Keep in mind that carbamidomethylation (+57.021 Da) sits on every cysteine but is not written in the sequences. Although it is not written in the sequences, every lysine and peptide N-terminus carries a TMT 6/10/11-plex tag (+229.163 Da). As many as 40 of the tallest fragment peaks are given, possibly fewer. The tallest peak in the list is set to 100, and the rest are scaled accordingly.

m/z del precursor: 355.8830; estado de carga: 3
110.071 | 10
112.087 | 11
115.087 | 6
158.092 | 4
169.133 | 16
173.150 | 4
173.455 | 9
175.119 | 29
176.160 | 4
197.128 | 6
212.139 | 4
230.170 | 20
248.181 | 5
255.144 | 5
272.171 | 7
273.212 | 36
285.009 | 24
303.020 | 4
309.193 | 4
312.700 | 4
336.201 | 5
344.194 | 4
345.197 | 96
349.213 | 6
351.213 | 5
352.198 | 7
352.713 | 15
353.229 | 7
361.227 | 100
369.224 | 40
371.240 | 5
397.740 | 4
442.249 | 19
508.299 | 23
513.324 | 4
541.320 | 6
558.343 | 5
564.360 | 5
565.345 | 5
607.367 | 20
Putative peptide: DPVRPPR
Est. probability: 0.99
Calculated monoisotopic mass: 1064.6294 Da | Mass error: -2.1 ppm | Explained intensity: 76% | From protein: RING finger and SPRY domain-containing protein 1 (RSPRY1, Q96DX4) | Protein's organism: Homo sapiens | Neutral mass: 1064.627 Da
Assigned peaks: 112.09 imm R-NH3 | 158.09 y1-NH3 | 169.13 PV-CO internal | 175.12 y1 | 197.13 PV internal | 230.17 whole tag | 255.14 y2-NH3 | 272.17 y2 | 312.70 y5^2 | 345.20 b1 | 349.21 b4^2 | 351.21 y3-H2O | 352.20 y3-NH3 | 352.71 y6-NH3^2 | 353.23 PVR internal | 361.23 y6^2 | 369.22 y3 | 397.74 b5^2 | 442.25 b2 | 508.30 y4-NH3 | 513.32 a3 | 541.32 b3 | 607.37 y5-NH3

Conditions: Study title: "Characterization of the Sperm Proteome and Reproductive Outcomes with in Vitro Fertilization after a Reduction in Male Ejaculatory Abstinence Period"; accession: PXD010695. Sample from Homo sapiens. Protease: trypsin. Acquisition details: instrument Orbitrap Fusion, fragmentation HCD.